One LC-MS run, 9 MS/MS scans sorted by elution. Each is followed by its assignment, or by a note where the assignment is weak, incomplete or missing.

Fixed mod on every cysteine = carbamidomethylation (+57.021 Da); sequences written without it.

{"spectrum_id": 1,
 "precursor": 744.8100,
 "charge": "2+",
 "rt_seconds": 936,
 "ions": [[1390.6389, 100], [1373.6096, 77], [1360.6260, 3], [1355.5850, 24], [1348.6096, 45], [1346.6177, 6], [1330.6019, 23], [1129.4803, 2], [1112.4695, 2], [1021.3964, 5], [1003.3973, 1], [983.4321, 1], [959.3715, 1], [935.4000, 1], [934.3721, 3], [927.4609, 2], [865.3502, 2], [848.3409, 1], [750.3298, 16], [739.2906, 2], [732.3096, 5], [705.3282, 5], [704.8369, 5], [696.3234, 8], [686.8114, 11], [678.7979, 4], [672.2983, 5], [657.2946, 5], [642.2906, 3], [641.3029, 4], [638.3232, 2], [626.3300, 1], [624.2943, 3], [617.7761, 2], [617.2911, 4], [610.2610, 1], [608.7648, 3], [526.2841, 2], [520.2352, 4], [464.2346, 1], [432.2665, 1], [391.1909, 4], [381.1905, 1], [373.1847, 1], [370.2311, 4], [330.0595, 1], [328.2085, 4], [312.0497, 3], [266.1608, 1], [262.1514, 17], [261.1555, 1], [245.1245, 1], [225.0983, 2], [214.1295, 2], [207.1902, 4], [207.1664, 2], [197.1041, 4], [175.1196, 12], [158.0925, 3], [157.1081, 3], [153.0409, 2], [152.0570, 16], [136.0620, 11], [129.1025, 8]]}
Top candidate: GRRSS[Phospho]DTEEESR 65% or GRRS[Phospho]SDTEEESR 35%
Positional isomers that this scan does not fully resolve.
From protein: Serine/Arginine-related protein 53 (Rsrc1, Q9DBU6)
Taxon: Mus musculus
Measured neutral mass: 1487.605 Da
Identified fragments, assuming the first: y1-H2O at 157.1081, y1-NH3 at 158.0925, y1 at 175.1196, b2-NH3 at 197.1041, b2 at 214.1295, y2-NH3 at 245.1245, y2 at 262.1514, b3 at 370.2311, y3-H2O at 373.1847, y3 at 391.1909, y4 at 520.2352, b5-H3PO4 at 526.2841, b11-H3PO4^2 at 608.7648, b6-H3PO4 at 641.3029, y6-H2O at 732.3096, b6 at 739.2906, y6 at 750.3298, y7-NH3 at 848.3409, y7 at 865.3502, y8-H3PO4 at 934.3721, y9-H3PO4 at 1021.3964, b10-H3PO4 at 1129.4803

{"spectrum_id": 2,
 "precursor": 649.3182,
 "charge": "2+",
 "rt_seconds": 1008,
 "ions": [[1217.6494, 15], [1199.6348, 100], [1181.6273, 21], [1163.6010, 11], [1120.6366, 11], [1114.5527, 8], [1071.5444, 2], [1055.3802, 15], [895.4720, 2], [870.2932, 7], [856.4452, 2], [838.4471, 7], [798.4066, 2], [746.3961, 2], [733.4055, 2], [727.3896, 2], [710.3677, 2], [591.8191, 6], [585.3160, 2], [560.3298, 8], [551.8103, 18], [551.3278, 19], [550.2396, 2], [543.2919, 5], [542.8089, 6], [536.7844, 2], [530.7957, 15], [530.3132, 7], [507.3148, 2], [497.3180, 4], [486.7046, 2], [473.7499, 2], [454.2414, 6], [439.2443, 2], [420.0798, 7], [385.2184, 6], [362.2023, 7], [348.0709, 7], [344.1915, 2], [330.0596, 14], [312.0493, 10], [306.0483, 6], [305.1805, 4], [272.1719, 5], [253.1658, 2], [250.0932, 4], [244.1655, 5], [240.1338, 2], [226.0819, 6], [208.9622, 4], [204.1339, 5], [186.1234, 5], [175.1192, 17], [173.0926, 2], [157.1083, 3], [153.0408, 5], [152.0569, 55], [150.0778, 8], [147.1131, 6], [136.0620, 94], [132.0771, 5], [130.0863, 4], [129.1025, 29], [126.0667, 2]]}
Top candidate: IRDS[Phospho]AGQKGTGK 90%
Error: +2.4 ppm
Explained intensity: 13%
From protein: 6-phosphogluconate dehydrogenase, decarboxylating (Pgd, Q9DCD0)
Taxon: Mus musculus
Measured neutral mass: 1296.622 Da
Stretches of unproven order: I1-D3, S4-K8
Identified fragments: y1-H2O at 129.1025, y1-NH3 at 130.0863, y1 at 147.1131, y2-H2O at 186.1234, y2 at 204.1339, b2-NH3 at 253.1658, y3 at 305.1805, y4-H2O at 344.1915, y4 at 362.2023, b3 at 385.2184, b4-H3PO4 at 454.2414, b8-H3PO4 at 838.4471, b9-H3PO4 at 895.4720

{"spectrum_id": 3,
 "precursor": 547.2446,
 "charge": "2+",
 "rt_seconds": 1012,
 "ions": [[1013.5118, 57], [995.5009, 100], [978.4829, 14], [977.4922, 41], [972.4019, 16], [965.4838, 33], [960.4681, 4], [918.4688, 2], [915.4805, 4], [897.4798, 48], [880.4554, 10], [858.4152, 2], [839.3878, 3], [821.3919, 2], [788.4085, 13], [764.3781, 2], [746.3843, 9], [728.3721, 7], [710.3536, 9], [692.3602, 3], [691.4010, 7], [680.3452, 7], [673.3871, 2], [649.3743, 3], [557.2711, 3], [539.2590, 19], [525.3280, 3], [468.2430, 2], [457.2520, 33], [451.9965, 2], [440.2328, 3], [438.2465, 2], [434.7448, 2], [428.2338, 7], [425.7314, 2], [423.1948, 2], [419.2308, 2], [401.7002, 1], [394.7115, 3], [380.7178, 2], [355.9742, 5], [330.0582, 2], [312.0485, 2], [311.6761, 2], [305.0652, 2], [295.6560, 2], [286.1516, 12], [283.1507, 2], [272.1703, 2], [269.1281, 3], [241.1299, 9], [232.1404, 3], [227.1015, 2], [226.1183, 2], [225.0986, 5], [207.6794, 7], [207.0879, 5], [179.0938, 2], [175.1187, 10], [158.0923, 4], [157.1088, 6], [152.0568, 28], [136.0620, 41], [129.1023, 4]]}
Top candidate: REPSS[Phospho]PQGR 85% or REPS[Phospho]SPQGR 10%
Positional isomers that this scan does not fully resolve.
Error: +3.0 ppm
Explained intensity: 17%
From protein: MAP kinase-activating death domain protein (Madd, Q80U28)
Taxon: Mus musculus
Measured neutral mass: 1092.475 Da
Stretches of unproven order: R1-E2, P3-S5, P6-Q7
Identified fragments, assuming the first: y1-H2O at 157.1088, y1-NH3 at 158.0923, y1 at 175.1187, y2 at 232.1404, b2-NH3 at 269.1281, b2 at 286.1516, y4-NH3 at 440.2328, y4 at 457.2520, b5-H3PO4 at 539.2590, y7-H3PO4 at 710.3536, b7-H3PO4 at 764.3781, b8-H3PO4 at 821.3919, y8-H3PO4 at 839.3878

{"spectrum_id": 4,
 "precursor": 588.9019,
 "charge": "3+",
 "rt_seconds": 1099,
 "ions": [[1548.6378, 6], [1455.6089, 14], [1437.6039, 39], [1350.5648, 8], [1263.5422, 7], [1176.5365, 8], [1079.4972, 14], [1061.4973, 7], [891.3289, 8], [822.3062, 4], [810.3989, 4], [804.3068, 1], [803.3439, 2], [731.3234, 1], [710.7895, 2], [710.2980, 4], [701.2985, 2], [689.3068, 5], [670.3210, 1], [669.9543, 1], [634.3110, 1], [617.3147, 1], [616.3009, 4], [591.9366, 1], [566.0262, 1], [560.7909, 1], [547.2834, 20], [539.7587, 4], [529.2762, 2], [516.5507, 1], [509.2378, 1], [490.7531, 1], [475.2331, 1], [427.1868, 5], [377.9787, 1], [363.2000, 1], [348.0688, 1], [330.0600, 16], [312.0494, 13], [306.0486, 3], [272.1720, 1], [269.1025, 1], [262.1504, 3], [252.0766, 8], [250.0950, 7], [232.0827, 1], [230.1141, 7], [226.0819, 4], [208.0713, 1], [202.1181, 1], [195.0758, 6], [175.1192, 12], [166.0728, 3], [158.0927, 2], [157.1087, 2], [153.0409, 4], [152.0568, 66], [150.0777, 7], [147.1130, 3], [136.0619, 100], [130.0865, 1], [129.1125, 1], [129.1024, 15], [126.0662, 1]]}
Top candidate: TQSSSCERDS[Phospho]PSTSR 75% or TQSSS[Phospho]CERDSPSTSR 10% or TQSS[Phospho]SCERDSPSTSR 10%
Positional isomers that this scan does not fully resolve.
From protein: Peripheral plasma membrane protein CASK (Cask, O70589)
Taxon: Mus musculus
Measured neutral mass: 1763.684 Da
Identified fragments, assuming the first: Imm-R at 129.1125, y1-H2O at 157.1087, y1-NH3 at 158.0927, y1 at 175.1192, a2 at 202.1181, b2 at 230.1141, y2 at 262.1504, y3 at 363.2000, y5-H2O at 529.2762, y5 at 547.2834, y6-H3PO4 at 616.3009, y11-H3PO4 at 1263.5422, y12-H3PO4 at 1350.5648, y13-H3PO4 at 1437.6039

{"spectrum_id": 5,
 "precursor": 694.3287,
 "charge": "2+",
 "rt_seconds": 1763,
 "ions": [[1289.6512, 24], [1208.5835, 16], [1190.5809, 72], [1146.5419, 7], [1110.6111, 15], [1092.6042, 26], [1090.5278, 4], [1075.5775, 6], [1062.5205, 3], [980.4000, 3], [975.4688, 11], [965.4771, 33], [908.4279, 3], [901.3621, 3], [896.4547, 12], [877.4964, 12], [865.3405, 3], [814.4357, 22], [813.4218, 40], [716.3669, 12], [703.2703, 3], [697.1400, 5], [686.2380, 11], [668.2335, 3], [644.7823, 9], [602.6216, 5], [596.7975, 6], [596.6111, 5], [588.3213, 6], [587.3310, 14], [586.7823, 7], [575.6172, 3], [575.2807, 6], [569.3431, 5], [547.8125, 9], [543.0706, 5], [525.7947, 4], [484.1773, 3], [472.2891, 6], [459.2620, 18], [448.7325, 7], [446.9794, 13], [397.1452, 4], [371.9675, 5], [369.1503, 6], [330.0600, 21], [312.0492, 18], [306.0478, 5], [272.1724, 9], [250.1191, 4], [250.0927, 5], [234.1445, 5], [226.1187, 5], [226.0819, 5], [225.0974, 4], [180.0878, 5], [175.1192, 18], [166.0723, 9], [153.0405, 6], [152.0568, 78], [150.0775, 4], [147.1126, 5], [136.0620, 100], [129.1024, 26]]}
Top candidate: KASLSSSST[Phospho]PQSK 35% or KAS[Phospho]LSSSSTPQSK 20% or KASLSSSS[Phospho]TPQSK 15% or KASLSSS[Phospho]STPQSK 15%
Positional isomers that this scan does not fully resolve.
Measured neutral mass: 1386.643 Da
Identified fragments, assuming the first: y1-H2O at 129.1024, y1 at 147.1126, y2 at 234.1445, y4 at 459.2620, y7-H3PO4 at 716.3669, y8 at 901.3621, y11-H3PO4 at 1090.5278

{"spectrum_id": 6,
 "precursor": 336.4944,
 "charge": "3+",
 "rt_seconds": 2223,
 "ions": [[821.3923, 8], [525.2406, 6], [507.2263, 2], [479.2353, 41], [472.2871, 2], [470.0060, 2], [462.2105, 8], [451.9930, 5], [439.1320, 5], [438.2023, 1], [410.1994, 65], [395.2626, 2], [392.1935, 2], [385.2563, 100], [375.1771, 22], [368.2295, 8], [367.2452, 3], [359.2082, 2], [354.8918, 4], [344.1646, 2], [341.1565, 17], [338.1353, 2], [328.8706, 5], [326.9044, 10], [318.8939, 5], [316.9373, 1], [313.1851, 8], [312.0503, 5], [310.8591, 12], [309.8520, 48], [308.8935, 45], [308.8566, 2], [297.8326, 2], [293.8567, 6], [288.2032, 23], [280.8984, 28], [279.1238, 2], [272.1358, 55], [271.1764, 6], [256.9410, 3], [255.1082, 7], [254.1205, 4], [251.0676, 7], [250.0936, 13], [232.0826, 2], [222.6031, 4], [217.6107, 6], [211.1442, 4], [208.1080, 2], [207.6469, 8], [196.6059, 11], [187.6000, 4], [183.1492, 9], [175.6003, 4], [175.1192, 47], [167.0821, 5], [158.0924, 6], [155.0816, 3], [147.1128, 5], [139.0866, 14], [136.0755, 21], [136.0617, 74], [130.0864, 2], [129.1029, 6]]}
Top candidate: DRS[Phospho]PSPLR 98%
Error: +1.6 ppm
Explained intensity: 34%
From protein: Calcium-regulated heat stable protein 1 (Carhsp1, Q9CR86)
Taxon: Mus musculus
Measured neutral mass: 1006.461 Da
Stretches of unproven order: D1-R2
Identified fragments: y1-NH3 at 158.0924, y1 at 175.1192, b2-NH3 at 255.1082, y2-NH3 at 271.1764, b2 at 272.1358, y2 at 288.2032, b3-H3PO4 at 341.1565, y3-H2O at 367.2452, y3-NH3 at 368.2295, y3 at 385.2563, b3 at 439.1320, y4 at 472.2871, b5-H3PO4 at 525.2406

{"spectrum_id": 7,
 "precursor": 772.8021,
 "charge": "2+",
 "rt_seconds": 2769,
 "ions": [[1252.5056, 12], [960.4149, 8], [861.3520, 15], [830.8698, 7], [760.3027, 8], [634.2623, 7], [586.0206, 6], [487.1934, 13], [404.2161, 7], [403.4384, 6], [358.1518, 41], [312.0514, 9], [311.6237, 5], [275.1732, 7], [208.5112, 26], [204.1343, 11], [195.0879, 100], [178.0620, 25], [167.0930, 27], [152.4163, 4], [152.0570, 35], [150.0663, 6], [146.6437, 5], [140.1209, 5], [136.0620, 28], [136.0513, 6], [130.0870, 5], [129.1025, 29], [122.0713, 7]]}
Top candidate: GHYEVTGS[Phospho]DDEAGK 80% or GHYEVT[Phospho]GSDDEAGK 15%
Positional isomers that this scan does not fully resolve.
From protein: AHNAK nucleoprotein (Ahnak, E9Q616)
Taxon: Mus musculus
Measured neutral mass: 1543.590 Da
Identified fragments, assuming the first: y1-H2O at 129.1025, y1-NH3 at 130.0870, a2 at 167.0930, b2 at 195.0879, y2 at 204.1343, y3 at 275.1732, b3 at 358.1518, y4 at 404.2161, b4 at 487.1934, y6 at 634.2623, y8-H3PO4 at 760.3027, y9-H3PO4 at 861.3520

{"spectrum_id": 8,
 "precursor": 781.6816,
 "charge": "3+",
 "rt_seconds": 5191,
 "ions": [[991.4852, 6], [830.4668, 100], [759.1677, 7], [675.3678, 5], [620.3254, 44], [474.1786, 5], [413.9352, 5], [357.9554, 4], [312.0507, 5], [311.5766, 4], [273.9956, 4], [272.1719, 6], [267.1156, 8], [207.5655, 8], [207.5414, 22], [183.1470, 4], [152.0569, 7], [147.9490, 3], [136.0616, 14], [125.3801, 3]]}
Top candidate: MYSPS[Phospho]PSDGPASQQPLPNHPR 20% or MYS[Phospho]PSPSDGPASQQPLPNHPR 20% or MYSPSPSDGPAS[Phospho]QQPLPNHPR 10% or MYSPSPS[Phospho]DGPASQQPLPNHPR 5%
Positional isomers that this scan does not fully resolve.
Measured neutral mass: 2342.023 Da
Identified fragments, assuming the first: a2 at 267.1156, y2 at 272.1719, y5 at 620.3254, y7 at 830.4668

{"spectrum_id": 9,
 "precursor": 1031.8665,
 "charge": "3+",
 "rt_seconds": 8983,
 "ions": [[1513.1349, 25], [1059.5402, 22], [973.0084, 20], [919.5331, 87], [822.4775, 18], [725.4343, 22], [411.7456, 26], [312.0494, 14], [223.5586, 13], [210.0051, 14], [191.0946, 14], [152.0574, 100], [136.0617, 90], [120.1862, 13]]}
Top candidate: LSGINEIPRPFS[Phospho]PPVTSNTSPPPTAPLAR 25% or LSGINEIPRPFSPPVTSNTS[Phospho]PPPTAPLAR 20% or LS[Phospho]GINEIPRPFSPPVTSNTSPPPTAPLAR 5%
Positional isomers that this scan does not fully resolve.
Measured neutral mass: 3092.578 Da
Identified fragments, assuming the first: y8^2 at 411.7456, y7 at 725.4343, y8 at 822.4775, y9 at 919.5331

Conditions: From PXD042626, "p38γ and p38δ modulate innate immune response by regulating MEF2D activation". The sample is from Mus musculus. Proteins were subjected to digestion with trypsin. Analysis was carried out on Q Exactive HF.